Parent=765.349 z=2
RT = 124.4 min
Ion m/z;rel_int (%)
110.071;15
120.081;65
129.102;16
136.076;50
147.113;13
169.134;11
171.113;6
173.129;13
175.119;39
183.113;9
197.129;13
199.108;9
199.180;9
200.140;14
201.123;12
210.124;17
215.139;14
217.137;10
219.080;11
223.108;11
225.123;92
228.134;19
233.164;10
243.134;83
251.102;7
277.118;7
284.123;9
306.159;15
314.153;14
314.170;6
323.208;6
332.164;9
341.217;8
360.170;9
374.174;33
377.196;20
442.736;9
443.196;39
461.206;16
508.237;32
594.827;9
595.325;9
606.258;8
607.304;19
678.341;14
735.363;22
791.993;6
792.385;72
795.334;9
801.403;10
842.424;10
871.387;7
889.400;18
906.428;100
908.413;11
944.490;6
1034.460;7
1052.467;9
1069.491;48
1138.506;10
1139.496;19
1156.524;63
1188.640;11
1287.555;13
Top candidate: (ac)-SIMSYNGGAVMAMR
Confidence: 99%
Next best: none close
Matched intensity: 72%
Bonds covered: 12 of 13
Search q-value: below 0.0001
Source protein: Proteasome subunit beta (psmb3, A0A8C4F1V1)
Taxon: Dicentrarchus labrax
Residues whose order the peaks leave open: S1-I2
Interpreted peaks:
175.12 y1
306.16 y2
377.20 y3
508.24 y4
607.30 y5
678.34 y6
735.36 y7
792.39 y8
906.43 y9
1069.49 y10
1156.52 y11
1287.56 y12
243.13 b2
374.17 b3
461.21 b4
795.33 b7
360.17 y3-NH3
889.40 y9-NH3
1052.47 y10-NH3
1138.51 y11-H2O
1139.50 y11-NH3
225.12 b2-H2O
443.20 b4-H2O
606.26 b5-H2O
215.14 a2
171.11 internal-AV
219.08 internal-MS
223.11 internal-SY-CO
228.13 internal-GAV
251.10 internal-SY
314.15 internal-IMS-H2O
332.16 internal-IMS
136.08 Y immonium

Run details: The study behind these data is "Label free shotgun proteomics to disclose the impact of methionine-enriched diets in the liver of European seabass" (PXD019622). This one is from Dicentrarchus labrax. Sample details: material: liver; time: 85 days of feeding. Enzymatic digestion was performed using trypsin. Which instrument? Q Exactive.